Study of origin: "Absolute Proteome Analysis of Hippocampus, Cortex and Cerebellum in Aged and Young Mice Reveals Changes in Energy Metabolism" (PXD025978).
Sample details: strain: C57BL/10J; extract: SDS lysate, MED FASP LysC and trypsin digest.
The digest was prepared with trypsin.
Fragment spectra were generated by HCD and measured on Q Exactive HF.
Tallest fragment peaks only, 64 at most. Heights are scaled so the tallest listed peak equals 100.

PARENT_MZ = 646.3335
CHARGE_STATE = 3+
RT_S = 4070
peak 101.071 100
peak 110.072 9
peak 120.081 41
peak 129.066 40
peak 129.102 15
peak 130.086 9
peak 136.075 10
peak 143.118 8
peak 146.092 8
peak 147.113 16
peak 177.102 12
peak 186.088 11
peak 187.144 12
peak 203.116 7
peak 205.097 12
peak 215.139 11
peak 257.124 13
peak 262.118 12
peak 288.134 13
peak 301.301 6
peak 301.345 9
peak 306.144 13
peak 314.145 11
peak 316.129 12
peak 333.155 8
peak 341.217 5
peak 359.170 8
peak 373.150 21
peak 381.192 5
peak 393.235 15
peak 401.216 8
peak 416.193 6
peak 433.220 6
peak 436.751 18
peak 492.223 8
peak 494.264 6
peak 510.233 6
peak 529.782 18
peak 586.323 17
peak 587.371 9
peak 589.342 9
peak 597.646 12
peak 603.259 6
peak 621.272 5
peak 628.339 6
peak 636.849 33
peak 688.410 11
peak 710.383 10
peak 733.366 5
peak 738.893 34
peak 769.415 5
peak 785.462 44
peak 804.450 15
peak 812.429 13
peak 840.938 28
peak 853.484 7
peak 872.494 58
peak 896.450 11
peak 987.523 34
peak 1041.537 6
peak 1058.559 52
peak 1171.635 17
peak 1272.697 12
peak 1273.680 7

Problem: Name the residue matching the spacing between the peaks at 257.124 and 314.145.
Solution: With a residue mass of 57.021, glycine (G) matches the gap of 57.021.

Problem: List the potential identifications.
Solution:
1) GAQGFGFTIADSPTGQRVK, near certain, 99%

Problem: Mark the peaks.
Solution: 101.071 -> a2; 120.081 -> imm. F; 129.066 -> b2; 129.102 -> y1-H2O; 130.086 -> y1-NH3; 147.113 -> y1; 177.102 -> int. GF-CO; 186.088 -> int. QG; 187.144 -> int. TI-CO; 205.097 -> int. GF; 215.139 -> int. TI; 257.124 -> b3; 262.118 -> int. GFG; 288.134 -> int. GFT-H2O; 306.144 -> int. GFT; 314.145 -> b4; 333.155 -> int. QGF; 393.235 -> y7^2+; 436.751 -> y8^2+; 494.264 -> y9^2+; 529.782 -> y10^2+; 586.323 -> y11^2+; 628.339 -> y12-NH3^2+; 636.849 -> y12^2+; 688.410 -> y6; 710.383 -> y13^2+; 738.893 -> y14^2+; 785.462 -> y7; 812.429 -> y15^2+; 840.938 -> y16^2+; 872.494 -> y8; 896.450 -> y17-NH3^2+; 987.523 -> y9; 1041.537 -> y10-NH3; 1058.559 -> y10; 1171.635 -> y11; 1272.697 -> y12

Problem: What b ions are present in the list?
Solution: b2, b3 and b4.